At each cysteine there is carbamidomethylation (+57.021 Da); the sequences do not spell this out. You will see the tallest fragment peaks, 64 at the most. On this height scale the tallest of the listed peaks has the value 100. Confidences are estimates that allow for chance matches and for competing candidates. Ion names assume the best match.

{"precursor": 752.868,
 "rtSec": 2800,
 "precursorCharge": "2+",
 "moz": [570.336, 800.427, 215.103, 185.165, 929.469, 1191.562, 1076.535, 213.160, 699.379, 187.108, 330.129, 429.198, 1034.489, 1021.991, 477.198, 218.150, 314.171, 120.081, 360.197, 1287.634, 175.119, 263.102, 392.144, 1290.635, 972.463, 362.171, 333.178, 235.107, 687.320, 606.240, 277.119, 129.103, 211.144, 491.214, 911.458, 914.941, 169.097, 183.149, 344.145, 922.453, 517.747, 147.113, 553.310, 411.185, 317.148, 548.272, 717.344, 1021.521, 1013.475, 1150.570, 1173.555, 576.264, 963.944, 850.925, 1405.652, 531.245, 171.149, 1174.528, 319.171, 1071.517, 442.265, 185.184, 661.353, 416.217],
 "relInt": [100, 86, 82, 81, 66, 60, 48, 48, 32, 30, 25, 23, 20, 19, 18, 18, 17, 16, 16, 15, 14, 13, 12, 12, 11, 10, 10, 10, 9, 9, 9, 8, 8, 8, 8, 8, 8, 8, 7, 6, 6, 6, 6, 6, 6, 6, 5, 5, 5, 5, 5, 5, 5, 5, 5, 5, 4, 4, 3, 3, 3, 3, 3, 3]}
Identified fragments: 175.119 (y1), 360.197 (y3), 570.336 (y5), 699.379 (y6), 800.427 (y7), 929.469 (y8), 1076.535 (y9), 1191.562 (y10), 1290.635 (y11), 1405.652 (y12), 215.103 (b2), 314.171 (b3), 429.198 (b4), 576.264 (b5), 553.310 (y5-NH3), 911.458 (y8-H2O), 1173.555 (y10-H2O), 1174.528 (y10-NH3), 411.185 (b4-H2O), 187.108 (a2), 548.272 (a5), 183.149 (internal PL-CO), 211.144 (internal PL), 235.107 (internal DF-CO), 263.102 (internal DF), 277.119 (internal FE), 330.129 (internal DVD), 362.171 (internal VDF), 392.144 (internal DFE), 477.198 (internal DVDF), 491.214 (internal VDFE), 120.081 (imm(F))
Peptide candidates:
#1 VDVDFETEPLGQR (0.99)
Intensity explained: 69%
Backbone bonds with an ion: 10 of 12
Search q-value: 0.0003
Source protein: Cytoplasmic aconitate hydratase (PSYICH_LOCUS13773, A0A9P0DBD9)
Observed mass: 1503.721 Da

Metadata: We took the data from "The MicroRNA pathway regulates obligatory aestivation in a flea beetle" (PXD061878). Derived from Psylliodes chrysocephalus. Sample conditions: material: whole body, adult females (pool of 4). The digesting enzyme was trypsin. Fragmentation by HCD; spectra measured on Q Exactive.